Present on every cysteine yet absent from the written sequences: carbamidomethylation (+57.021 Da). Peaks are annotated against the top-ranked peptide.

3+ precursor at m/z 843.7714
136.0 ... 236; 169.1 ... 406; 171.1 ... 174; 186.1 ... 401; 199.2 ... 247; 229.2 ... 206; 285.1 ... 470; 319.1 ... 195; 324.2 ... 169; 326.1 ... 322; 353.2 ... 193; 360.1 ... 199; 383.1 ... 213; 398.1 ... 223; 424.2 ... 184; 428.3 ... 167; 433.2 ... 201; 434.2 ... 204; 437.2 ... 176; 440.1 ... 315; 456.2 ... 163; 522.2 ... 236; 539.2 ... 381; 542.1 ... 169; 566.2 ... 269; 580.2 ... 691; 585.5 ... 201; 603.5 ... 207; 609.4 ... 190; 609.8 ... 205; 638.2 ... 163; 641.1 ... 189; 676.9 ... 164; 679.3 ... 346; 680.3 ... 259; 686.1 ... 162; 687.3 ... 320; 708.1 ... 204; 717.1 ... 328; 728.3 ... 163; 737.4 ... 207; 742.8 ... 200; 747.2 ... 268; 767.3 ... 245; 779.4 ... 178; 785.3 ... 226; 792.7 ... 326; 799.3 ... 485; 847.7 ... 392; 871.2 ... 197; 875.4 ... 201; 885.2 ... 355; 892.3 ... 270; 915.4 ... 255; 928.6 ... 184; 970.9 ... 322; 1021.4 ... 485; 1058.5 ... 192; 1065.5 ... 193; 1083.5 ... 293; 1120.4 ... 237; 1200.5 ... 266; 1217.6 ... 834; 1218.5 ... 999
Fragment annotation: 319.1: y3 +GDK; 433.2: y4 +N; 580.2: y5 +F; 679.3: y6 +V; 892.3: y8 +NV; 1021.4: y9 +E; 1120.4: y10 +V; 1217.6: y11 +P; 609.8: y11^2; 186.1: b2 +GQ; 285.1: b3 +V; 398.1: b4 +I; 1200.5: y11-17; 737.4: b7-17; 1083.5: b10-17
Peptide: GQVILENMNTVIPVENVVFNGDK [99%]
Molecular formula: C111H181N29O36S; Error: -0.8 ppm; Share of listed intensity explained: 30%; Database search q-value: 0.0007; From protein: Hemolysin-type calcium-binding region (Tery_2055, Q113M8); Residues: 416-438; Species: Trichodesmium erythraeum; Order not fixed by the main ion series: G1-Q2, L5-I12, N16-V17, G21-K23

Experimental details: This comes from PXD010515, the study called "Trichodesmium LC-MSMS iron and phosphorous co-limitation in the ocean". The sample was obtained from Trichodesmium erythraeum IMS101. Enzyme: trypsin. Acquisition was done on Orbitrap Fusion. The fragment scans are low resolution (about ±0.5 m/z).